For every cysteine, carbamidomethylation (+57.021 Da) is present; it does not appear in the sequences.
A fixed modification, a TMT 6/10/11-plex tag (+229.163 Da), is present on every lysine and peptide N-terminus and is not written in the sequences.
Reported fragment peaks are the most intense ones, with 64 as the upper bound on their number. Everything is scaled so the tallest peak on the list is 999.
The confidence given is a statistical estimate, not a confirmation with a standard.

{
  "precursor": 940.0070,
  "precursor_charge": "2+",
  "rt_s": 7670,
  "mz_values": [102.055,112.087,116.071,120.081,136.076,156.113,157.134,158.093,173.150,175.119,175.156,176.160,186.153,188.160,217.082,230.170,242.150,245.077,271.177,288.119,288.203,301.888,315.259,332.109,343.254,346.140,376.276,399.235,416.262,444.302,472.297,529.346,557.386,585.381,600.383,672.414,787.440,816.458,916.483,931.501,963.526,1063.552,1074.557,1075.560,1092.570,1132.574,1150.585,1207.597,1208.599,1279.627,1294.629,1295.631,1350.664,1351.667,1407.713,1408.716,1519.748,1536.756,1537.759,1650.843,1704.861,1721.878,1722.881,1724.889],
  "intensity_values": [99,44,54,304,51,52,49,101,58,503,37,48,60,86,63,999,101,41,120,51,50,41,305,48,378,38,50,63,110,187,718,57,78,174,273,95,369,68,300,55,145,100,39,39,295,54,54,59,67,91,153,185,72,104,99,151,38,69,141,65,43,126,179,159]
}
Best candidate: LEISDEFSEAIGALR (prob. 99%)
Modifications: only the fixed ones
Chemical formula: C80[13C]4H136N19[15N]O28
Error: +3.0 ppm
Backbone bonds with an ion: 13 of 14
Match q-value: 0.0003
Stretches of unproven order: G12-A13
Assigned peaks: 175.119 [y1], 288.203 [y2], 416.262 [y4], 529.346 [y5], 600.383 [y6], 816.458 [y8], 963.526 [y9], 1092.570 [y10], 1207.597 [y11], 1294.629 [y12], 1407.713 [y13], 1536.756 [y14], 343.254 [b1], 472.297 [b2], 585.381 [b3], 672.414 [b4], 787.440 [b5], 916.483 [b6], 1063.552 [b7], 1150.585 [b8], 1279.627 [b9], 1350.664 [b10], 158.093 [y1-NH3], 271.177 [y2-NH3], 399.235 [y4-NH3], 1074.557 [y10-H2O], 1132.574 [b8-H2O], 315.259 [a1], 444.302 [a2], 557.386 [a3], 217.082 [int. SE], 242.150 [int. AIG], 245.077 [int. DE], 288.119 [int. SEA], 332.109 [int. SDE], 102.055 [E immonium], 112.087 [R-NH3 immonium], 120.081 [F immonium], 230.170 [tag ion], 1075.560 [y10-H2O M+1], 1208.599 [y11 M+1], 1295.631 [y12 M+1], 1351.667 [b10 M+1], 1408.716 [y13 M+1]

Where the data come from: The sample comes from Mus musculus. The study examines sex differences in mouse heart proteomes across the genetically diverse Collaborative Cross founder strains, in four core genotypes mice separating hormonal from chromosomal effects, and in embryonic day 9.5 hearts. Adult hearts were quantified with TMT 10-plex sets mixing sexes and strains or genotypes; embryonic hearts were analysed label-free. Sample conditions: material: heart; mixed conditions: sexes and strains or genotypes in one TMT set; fraction: 3. Enzyme: trypsin. Precursors were fragmented using HCD; instrument: Q Exactive HF.